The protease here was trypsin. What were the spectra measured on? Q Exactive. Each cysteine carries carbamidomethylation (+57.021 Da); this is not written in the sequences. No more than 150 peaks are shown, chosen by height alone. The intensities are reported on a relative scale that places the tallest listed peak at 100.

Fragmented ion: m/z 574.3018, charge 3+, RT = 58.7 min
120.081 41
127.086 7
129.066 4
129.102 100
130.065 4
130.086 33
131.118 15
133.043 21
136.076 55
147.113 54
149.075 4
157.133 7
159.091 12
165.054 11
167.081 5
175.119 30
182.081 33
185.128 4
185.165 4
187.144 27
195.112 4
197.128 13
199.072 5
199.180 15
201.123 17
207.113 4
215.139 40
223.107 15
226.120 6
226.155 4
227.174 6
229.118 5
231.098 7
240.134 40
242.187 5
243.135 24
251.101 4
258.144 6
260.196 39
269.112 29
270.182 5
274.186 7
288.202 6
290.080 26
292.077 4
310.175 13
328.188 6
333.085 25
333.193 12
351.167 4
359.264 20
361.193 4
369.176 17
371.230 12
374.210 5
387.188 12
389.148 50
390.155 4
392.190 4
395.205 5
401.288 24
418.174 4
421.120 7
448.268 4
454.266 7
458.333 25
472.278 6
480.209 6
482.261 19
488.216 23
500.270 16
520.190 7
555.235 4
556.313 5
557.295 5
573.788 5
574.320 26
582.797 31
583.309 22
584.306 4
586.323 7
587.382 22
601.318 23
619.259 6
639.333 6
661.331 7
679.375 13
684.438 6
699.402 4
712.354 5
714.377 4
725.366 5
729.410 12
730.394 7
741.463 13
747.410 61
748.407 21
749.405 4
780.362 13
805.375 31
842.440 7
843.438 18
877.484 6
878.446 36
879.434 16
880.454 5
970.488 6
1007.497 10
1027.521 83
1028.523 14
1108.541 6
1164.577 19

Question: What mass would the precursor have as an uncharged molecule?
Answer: Subtract 1.00728 from the m/z and multiply the result by 3: 1719.884 Da.

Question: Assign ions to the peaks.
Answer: 147.11 (y1) | 260.20 (y2) | 359.26 (y3) | 458.33 (y4) | 587.38 (y5) | 747.41 (y6) | 374.21 (y6 2+) | 878.45 (y7) | 1007.50 (y8) | 1108.54 (y9) | 243.14 (b2) | 371.23 (b3) | 500.27 (b4) | 843.44 (b7) | 129.10 (y1-H2O) | 130.09 (y1-NH3) | 242.19 (y2-H2O) | 729.41 (y6-H2O) | 730.39 (y6-NH3) | 482.26 (b4-H2O) | 215.14 (a2) | 472.28 (a4) | 310.18 (int. EVV-H2O) | 328.19 (int. EVV) | 369.18 (int. EKE-H2O) | 387.19 (int. EKE) | 389.15 (int. CEV) | 421.12 (int. EMC) | 488.22 (int. CEVV) | 520.19 (int. MCEV) | 133.04 (C(cam) immonium) | 748.41 (y6 M+1) | 749.41 (y6 M+2)

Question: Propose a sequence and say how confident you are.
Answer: IEKELTEMCEVVIK
P(correct): 0.99
Likely interfering peptide: ICGDIHGQYYDLLR, charge 3, m/z 574.95; its peaks: 175.12 (y1) | 288.20 (y2) | 401.29 (y3) | 679.38 (y5) | 842.44 (y6) | 1027.52 (y8) | 1164.58 (y9)